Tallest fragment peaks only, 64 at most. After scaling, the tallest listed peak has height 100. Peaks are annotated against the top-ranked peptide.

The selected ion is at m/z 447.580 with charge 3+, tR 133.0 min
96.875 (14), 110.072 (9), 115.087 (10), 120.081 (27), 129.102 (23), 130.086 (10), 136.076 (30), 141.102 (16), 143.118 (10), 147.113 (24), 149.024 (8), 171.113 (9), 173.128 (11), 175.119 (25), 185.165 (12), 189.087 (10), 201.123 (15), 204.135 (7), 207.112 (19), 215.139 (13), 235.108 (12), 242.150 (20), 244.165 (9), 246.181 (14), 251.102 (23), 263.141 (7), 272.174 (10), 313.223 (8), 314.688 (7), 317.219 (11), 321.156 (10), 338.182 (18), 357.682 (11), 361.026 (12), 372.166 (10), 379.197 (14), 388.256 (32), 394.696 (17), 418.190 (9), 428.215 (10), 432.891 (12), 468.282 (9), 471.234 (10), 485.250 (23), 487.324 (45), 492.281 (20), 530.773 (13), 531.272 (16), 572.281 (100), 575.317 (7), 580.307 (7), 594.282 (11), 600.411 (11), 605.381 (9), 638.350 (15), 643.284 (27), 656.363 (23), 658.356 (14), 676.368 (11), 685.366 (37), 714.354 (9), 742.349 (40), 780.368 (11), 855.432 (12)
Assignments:
120.081	F immonium
136.076	Y immonium
175.119	y1
321.156	y2-17
338.182	y2
428.215	b4-18
485.250	y3
572.281	y4
638.350	b6-18
656.363	b6
685.366	y5
Best candidate: EKTSPLISFYR (prob. 0.99)
Modified residues: none
Formula: C62H97N15O18
Calculated mass: 1339.7136 Da
Bonds covered: 5 of 10
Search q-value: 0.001
Measured neutral mass: 1339.718 Da
Likely co-fragmented peptide: YAHVGDVIVAAVK (3+), giving y1 147.113, b2 235.108, y2 246.181, y3 317.219, b3 372.166, y4 388.256, b4 471.234, y5 487.324, y6 600.411, b6 643.284, b7 742.349, b8 855.432

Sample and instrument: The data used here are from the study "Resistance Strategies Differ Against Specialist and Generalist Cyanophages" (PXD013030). Recorded for this sample: organism: Synechococcus; treatment: cyanophage infection. Proteins were proteolysed with trypsin. Instrument used: Q Exactive. Fragmentation used: HCD.